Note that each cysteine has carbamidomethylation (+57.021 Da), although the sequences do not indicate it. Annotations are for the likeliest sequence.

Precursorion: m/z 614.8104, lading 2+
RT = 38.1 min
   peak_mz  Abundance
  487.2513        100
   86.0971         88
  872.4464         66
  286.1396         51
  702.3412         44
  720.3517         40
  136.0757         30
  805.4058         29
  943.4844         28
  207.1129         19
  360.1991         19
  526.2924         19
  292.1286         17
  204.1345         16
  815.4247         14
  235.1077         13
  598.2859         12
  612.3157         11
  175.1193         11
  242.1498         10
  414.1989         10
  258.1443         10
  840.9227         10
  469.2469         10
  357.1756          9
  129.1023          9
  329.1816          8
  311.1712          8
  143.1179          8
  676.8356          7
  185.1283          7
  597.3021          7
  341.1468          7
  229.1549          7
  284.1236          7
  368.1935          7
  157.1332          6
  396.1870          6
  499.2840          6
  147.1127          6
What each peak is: 147.1127 [y1]; 204.1345 [y2]; 487.2513 [y5]; 702.3412 [y7]; 815.4247 [y8]; 872.4464 [y9]; 943.4844 [y10]; 286.1396 [b3]; 357.1756 [b4]; 414.1989 [b5]; 129.1023 [y1-H2O]; 597.3021 [y6-H2O]; 598.2859 [y6-NH3]; 396.1870 [b5-H2O]; 258.1443 [a3]; 329.1816 [a4]; 157.1332 [int LA-CO]; 185.1283 [int LA]; 242.1498 [int LAG]; 284.1236 [int PGE]; 341.1468 [int PGEG]; 86.0971 [immonium L/I]
Plausible peptides:
* GDLAGLSQPGEGK (confidence 99%)
Chemical formula: C51H85N15O20
Calculated mass: 1227.6095 Da
Intensity explained: 66%
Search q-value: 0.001
Observed mass: 1227.606 Da

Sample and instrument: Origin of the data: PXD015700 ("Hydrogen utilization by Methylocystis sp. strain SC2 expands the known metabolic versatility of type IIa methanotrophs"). The sample derives from Methylocystis hydrogenophila. The study tests whether the type IIa methanotroph Methylocystis sp. strain SC2 can use hydrogen together with methane to raise biomass and protein yield. Cultures were grown at different CH4/O2 ratios with or without added H2, and their proteomes were compared by label-free proteomics. Sample details: strain: SC2; material: cells. The protease used was trypsin. The instrument in this experiment was Q Exactive.